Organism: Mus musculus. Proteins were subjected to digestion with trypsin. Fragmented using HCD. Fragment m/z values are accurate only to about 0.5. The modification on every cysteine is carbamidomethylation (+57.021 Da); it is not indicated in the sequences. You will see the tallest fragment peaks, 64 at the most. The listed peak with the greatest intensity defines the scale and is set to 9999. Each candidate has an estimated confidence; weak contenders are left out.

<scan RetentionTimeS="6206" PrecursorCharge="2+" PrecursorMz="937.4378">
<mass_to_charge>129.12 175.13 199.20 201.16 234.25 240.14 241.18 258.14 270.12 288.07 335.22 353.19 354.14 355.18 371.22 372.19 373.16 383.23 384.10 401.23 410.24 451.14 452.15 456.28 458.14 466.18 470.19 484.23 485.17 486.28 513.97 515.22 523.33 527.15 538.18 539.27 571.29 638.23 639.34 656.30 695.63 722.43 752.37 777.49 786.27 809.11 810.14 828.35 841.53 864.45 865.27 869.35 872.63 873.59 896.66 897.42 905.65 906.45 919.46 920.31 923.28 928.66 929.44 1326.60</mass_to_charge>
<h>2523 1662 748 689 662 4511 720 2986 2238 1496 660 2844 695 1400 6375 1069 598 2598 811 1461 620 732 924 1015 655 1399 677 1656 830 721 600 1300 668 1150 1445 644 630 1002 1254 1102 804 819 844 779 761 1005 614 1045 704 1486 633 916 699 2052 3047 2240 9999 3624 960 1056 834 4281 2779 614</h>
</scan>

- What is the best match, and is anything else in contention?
  EKLLGDGDLM[+15.9949]M[+15.9949]TSFER
Certainty: 0.99

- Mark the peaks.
  175.13 = y1, 240.14 = b2-H2O, 258.14 = b2, 353.19 = b3-H2O, 371.22 = b3, 372.19 = b3 M+1, 451.14 = y3, 456.28 = a4, 466.18 = b4-H2O, 484.23 = b4, 523.33 = b5-H2O, 538.18 = y4, 539.27 = y4 M+1, 638.23 = b6-H2O, 639.34 = y5 or b6-NH3, 656.30 = b6, 752.37 = y13^2, 786.27 = y6, 809.11 = y14^2, 828.35 = b8, 928.66 = parent-H2O^2

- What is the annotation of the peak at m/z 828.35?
  m/z 828.35 is identified as b8, representing the first 8 residues (EKLLGDGD), charge 1+.

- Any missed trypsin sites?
  1 skipped, after K2.